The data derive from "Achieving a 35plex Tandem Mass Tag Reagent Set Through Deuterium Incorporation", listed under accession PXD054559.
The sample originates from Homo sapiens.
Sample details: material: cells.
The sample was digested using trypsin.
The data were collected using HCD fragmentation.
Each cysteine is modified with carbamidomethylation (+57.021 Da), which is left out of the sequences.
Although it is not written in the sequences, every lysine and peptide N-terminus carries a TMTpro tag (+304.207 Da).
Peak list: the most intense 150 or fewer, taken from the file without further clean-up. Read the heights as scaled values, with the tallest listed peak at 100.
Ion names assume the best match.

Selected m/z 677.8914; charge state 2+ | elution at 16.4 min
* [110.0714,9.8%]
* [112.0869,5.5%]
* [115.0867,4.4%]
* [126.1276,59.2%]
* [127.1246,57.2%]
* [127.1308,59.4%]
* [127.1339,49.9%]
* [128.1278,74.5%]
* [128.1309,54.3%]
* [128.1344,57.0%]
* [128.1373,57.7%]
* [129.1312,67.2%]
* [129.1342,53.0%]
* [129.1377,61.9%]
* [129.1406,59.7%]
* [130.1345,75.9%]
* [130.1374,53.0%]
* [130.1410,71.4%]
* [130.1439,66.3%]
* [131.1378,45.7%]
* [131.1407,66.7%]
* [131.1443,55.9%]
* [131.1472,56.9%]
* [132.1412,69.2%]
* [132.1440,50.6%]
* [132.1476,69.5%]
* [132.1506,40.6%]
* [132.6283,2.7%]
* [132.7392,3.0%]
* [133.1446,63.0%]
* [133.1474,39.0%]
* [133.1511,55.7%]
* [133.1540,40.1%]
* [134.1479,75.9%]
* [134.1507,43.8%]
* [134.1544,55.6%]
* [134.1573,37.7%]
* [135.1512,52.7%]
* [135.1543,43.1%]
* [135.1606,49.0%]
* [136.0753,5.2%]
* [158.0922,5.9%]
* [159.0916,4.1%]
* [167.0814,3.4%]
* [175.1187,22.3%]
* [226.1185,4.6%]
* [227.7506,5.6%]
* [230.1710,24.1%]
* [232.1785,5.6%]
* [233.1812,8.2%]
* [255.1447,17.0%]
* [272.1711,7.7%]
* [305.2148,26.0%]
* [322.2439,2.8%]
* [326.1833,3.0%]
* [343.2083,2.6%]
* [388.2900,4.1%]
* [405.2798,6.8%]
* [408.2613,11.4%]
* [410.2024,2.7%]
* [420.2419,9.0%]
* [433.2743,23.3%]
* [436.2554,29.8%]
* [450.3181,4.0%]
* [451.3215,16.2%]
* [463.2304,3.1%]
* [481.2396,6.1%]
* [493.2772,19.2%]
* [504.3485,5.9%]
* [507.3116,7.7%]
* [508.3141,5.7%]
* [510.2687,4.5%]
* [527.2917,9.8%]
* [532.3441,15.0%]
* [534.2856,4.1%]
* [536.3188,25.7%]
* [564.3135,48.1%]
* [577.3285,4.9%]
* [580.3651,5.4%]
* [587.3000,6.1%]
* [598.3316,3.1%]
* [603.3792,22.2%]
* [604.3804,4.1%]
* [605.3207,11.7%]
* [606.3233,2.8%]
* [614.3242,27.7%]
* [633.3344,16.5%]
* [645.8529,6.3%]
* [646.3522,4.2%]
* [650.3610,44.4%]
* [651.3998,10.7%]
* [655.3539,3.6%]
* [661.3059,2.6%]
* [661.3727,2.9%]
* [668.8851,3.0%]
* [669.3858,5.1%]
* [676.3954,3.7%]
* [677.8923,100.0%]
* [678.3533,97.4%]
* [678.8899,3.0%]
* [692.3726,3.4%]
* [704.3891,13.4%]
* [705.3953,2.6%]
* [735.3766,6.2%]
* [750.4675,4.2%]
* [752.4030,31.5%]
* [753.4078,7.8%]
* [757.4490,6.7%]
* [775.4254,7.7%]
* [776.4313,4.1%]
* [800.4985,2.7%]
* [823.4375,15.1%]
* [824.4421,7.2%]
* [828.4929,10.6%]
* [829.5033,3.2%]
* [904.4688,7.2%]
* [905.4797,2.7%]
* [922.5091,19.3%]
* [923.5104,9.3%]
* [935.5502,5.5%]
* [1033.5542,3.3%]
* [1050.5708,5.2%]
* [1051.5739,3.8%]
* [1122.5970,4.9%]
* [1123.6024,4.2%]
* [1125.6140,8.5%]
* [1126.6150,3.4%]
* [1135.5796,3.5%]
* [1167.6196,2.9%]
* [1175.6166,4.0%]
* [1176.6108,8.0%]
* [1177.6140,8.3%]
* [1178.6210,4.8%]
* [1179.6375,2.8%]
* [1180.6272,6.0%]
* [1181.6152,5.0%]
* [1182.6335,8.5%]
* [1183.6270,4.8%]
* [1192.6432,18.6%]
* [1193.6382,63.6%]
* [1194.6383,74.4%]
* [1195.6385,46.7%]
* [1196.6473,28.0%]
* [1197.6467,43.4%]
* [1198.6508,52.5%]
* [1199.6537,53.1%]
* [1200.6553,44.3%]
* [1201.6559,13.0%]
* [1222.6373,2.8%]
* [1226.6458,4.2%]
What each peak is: y1 +R 175.1187; y2 +P 272.1711; y3 +A 343.2083; y5 +PS 527.2917; y6 +A 598.3316; y7 +G 655.3539; y8 +P 752.4030; y9 +A 823.4375; y10 +V 922.5091; b1 +Q 433.2743; b2 +V 532.3441; b3 +A 603.3792; b5 +PG 757.4490; b6 +A 828.4929; y1-NH3 158.0922; y2-NH3 255.1447; y3-NH3 326.1833; y5-NH3 510.2687; y8-NH3 735.3766; a1 405.2798; a2 504.3485; a6 800.4985; precursor-H2O++ 668.8851; precursor-NH3++ 669.3858; precursor++ 677.8923; internal APG 226.1185; internal PGAPS 410.2024; internal PGAPSA 481.2396; imm R-NH3 112.0869; intact tag 305.2148; reporter ion 126.1276; reporter ion 127.1246; reporter ion 127.1308; reporter ion 127.1339; reporter ion 128.1278; reporter ion 128.1309; reporter ion 128.1344; reporter ion 128.1373; reporter ion 129.1312; reporter ion 129.1342; reporter ion 129.1377; reporter ion 129.1406; reporter ion 130.1345; reporter ion 130.1374; reporter ion 130.1410; reporter ion 130.1439; reporter ion 131.1378; reporter ion 131.1407; reporter ion 131.1443; reporter ion 131.1472; reporter ion 132.1412; reporter ion 132.1440; reporter ion 132.1476; reporter ion 132.1506; reporter ion 133.1446; reporter ion 133.1474; reporter ion 133.1511; reporter ion 133.1540; reporter ion 134.1479; reporter ion 134.1507; reporter ion 134.1544; reporter ion 134.1573; reporter ion 135.1512; reporter ion 135.1543; reporter ion 135.1606; b3 iso1 604.3804; y8 iso1 753.4078; y9 iso1 824.4421; b6 iso1 829.5033; y10 iso1 923.5104
Top hit: QVAPGAPSAPR
Match probability: 99%
Chemical formula: C53[13C]7H100N16[15N]2O17; Share of listed intensity explained: 69%; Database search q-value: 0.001; Source protein: Protein LSM14 homolog A (LSM14A, Q8ND56); Protein positions: 259-269; Species: Homo sapiens; Observed mass: 1353.768 Da; Order not fixed by the main ion series: P7-S8